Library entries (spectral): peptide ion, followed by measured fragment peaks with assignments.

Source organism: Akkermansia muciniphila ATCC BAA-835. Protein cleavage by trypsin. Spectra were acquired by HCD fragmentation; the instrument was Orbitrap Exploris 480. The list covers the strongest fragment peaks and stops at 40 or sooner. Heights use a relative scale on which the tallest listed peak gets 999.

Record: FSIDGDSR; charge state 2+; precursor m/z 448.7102
103.055	13	?
110.071	18	?
120.081	999	immonium F
129.102	43	?
158.092	19	y1-NH3+
159.091	16	?
162.091	95	?
173.128	96	internal-SI-CO
175.119	47	y1+
183.114	14	internal-SI-H2O
189.103	18	?
201.124	45	internal-SI
207.113	382	a2+
217.097	38	b2-H2O+
229.118	25	internal-ID
235.108	198	b2+
245.125	30	y2-NH3+
262.151	576	y2+
288.083	11	internal-DGD
299.690	11	?
316.149	14	internal-SID
330.181	25	b3-H2O+
331.659	25	y6++
360.155	10	y3-NH3+
377.177	15	y3+
401.170	11	internal-IDGD
417.171	15	y4-NH3+
434.200	393	y4+
531.215	19	y5-H2O+
532.201	28	y5-NH3+
549.226	712	y5+
644.293	14	?
662.310	620	y6+
731.330	57	y7-H2O+
749.343	613	y7+
759.323	38	?
Assignment confidence: 0.99